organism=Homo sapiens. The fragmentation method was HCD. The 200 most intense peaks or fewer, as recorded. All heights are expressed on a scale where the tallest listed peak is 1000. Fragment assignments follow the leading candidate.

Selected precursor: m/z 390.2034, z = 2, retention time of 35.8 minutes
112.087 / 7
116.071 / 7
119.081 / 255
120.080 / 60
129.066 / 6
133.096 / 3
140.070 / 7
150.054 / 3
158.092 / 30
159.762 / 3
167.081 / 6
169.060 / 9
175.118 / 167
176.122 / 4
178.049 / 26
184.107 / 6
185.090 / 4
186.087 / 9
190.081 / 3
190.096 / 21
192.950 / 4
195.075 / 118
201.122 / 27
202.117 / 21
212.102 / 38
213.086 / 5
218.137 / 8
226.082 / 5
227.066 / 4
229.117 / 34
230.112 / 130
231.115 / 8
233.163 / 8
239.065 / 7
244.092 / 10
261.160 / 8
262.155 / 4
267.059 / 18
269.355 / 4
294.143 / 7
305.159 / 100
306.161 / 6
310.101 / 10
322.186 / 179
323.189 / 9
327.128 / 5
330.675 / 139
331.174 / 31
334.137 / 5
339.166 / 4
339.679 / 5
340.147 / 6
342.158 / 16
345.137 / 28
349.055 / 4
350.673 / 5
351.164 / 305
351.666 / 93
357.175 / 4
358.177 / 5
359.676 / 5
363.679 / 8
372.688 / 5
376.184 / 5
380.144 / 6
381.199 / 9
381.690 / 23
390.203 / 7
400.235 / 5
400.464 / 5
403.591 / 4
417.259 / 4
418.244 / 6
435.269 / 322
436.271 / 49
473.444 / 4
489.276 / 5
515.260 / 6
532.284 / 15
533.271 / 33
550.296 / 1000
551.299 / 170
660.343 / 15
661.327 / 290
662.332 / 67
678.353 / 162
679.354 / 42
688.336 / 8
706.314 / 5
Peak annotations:
R-NH3 immonium: 112.087
F immonium: 120.080
y1-NH3: 158.092
y1: 175.118
y1 13C: 176.122
internal DL-CO: 201.122
a2: 202.117
b2-H2O: 212.102
b2-NH3: 213.086
internal DL: 229.117
b2: 230.112
b2 13C: 231.115
internal LF-CO: 233.163
internal QD: 244.092
internal LF: 261.160
y2-NH3: 305.159
y2-NH3 13C: 306.161
y2: 322.186
y2 13C: 323.189
b3-H2O: 327.128
y5-H2O(2+): 330.675
y5-H2O(2+) 13C: 331.174
y5(2+): 339.679
b3: 345.137
internal QDL: 357.175
internal DLF: 376.184
precursor-H2O(2+): 381.199
precursor-NH3(2+): 381.690
precursor(2+): 390.203
y3-H2O: 417.259
y3-NH3: 418.244
y3: 435.269
y3 13C: 436.271
y4-H2O: 532.284
y4-NH3: 533.271
y4: 550.296
y4 13C: 551.299
y5-H2O: 660.343
y5-NH3: 661.327
y5-NH3 13C: 662.332
y5: 678.353
y5 13C: 679.354
Best match: TQDLFR (confidence 0.99)
Precursor error: -6.5 ppm
Intensity explained: 75%